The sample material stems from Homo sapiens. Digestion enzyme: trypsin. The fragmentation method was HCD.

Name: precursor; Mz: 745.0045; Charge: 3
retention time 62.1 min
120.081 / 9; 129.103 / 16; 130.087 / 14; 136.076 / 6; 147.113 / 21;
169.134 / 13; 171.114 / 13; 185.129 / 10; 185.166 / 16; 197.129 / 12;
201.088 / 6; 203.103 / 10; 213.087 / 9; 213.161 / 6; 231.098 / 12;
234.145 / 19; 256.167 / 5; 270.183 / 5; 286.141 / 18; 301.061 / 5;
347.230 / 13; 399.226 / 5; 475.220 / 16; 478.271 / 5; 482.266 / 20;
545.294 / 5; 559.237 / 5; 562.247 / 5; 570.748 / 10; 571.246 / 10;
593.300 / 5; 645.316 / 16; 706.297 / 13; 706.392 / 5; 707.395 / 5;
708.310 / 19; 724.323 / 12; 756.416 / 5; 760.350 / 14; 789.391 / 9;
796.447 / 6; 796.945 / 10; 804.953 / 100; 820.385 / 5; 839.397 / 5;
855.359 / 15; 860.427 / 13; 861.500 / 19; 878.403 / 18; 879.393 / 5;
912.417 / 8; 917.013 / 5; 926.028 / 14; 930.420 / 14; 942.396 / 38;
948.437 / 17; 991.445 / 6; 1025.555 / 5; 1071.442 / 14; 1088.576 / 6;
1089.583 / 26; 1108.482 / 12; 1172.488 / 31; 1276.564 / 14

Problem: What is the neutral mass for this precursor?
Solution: 2231.992 Da. Working: subtract the proton mass 1.00728 from the m/z, then multiply by 3.

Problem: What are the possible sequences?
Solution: LGDPVYDSTITESM(ox)DDMLSK
Confidence: 0.90
Also possible: LGDPVYDSTITESMDDM(ox)LSK [0.10]
Positional isomers that this scan does not fully resolve.

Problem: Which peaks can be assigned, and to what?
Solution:
- 129.103: y1-H2O
- 130.087: y1-NH3
- 136.076: immonium Y
- 147.113: y1
- 171.114: b2
- 234.145: y2
- 286.141: b3
- 347.230: y3
- 475.220: int DPVY
- 478.271: y4
- 482.266: b5
- 593.300: y5
- 760.350: b7
- 855.359: y7
- 930.420: b9-H2O
- 942.396: y8
- 948.437: b9
- 1071.442: y9
- 1108.482: y10-CH4SO
- 1172.488: y10

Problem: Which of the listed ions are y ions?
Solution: y1, y2, y3, y4, y5, y7, y8, y9 and y10.